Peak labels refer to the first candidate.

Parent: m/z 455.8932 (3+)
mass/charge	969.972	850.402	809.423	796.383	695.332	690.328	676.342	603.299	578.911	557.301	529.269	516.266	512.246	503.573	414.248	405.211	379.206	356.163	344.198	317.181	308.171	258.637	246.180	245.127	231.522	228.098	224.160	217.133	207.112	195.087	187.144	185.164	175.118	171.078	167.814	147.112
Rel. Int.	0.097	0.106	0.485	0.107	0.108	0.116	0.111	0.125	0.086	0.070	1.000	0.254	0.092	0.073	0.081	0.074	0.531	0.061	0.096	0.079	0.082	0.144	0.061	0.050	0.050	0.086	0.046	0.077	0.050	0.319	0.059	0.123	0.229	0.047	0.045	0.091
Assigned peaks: 175.118 = y1; 195.087 = internal HG; 258.637 = y4++; 379.206 = y3; 414.248 = b4; 512.246 = b5-NH3; 516.266 = y4; 529.269 = b5; 603.299 = y5; 676.342 = b6; 690.328 = y6; 850.402 = b8
Sequence: RISGDFSSHGFR - 0.99
Modifications: none
Molecular formula: C59H88N20O18
Calculated mass: 1364.6585 Da
Precursor error: -0.6 ppm
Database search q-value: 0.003
Neutral mass: 1364.658 Da
Termini: one end was not made by the enzyme
Order not shown by the fragments: R1-G4, G10-F11

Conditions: Origin (species): Arabidopsis thaliana. Enzyme: trypsin.